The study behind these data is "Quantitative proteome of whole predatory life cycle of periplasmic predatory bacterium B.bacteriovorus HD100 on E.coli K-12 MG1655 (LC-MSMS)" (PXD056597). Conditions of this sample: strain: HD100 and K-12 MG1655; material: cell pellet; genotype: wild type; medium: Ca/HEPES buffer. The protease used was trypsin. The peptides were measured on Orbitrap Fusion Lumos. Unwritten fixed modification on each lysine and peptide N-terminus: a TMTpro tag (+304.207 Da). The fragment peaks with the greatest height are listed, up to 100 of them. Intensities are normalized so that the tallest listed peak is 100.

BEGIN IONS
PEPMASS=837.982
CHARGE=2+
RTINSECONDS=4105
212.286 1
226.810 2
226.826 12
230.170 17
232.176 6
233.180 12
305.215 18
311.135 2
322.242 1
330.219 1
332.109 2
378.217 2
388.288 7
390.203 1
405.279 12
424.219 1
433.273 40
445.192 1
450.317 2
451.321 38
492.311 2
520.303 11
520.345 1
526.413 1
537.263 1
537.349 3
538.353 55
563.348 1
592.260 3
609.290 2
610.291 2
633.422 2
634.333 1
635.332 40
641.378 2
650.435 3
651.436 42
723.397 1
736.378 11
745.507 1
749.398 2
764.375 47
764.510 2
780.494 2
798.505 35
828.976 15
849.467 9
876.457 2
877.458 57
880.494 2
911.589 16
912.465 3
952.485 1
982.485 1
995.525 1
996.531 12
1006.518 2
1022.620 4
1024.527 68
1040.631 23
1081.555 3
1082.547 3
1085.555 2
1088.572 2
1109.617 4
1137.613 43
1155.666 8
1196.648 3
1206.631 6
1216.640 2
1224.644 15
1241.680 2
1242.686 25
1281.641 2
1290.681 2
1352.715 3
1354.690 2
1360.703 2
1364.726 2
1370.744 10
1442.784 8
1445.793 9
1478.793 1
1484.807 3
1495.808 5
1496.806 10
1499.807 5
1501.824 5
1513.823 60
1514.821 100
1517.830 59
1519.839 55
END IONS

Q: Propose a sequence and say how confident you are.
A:
* QSDELFLSK (confidence 0.99)

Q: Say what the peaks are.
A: 451.321 y1, 538.353 y2, 651.436 y3, 798.505 y4, 911.589 y5, 1040.631 y6, 1155.666 y7, 1242.686 y8, 433.273 b1, 520.303 b2, 635.332 b3, 764.375 b4, 877.458 b5, 1024.527 b6, 1137.613 b7, 1224.644 b8, 520.345 y2-H2O, 633.422 y3-H2O, 780.494 y4-H2O, 1022.620 y6-H2O, 1006.518 b6-H2O, 1206.631 b8-H2O, 405.279 a1, 492.311 a2, 736.378 a4, 849.467 a5, 996.531 a6, 1109.617 a7, 1196.648 a8, 828.976 parent-H2O++, 332.109 int. SDE, 390.203 int. ELF, 445.192 int. SDEL, 305.215 intact tag

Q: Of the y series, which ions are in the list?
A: y1, y2, y3, y4, y5, y6, y7 and y8.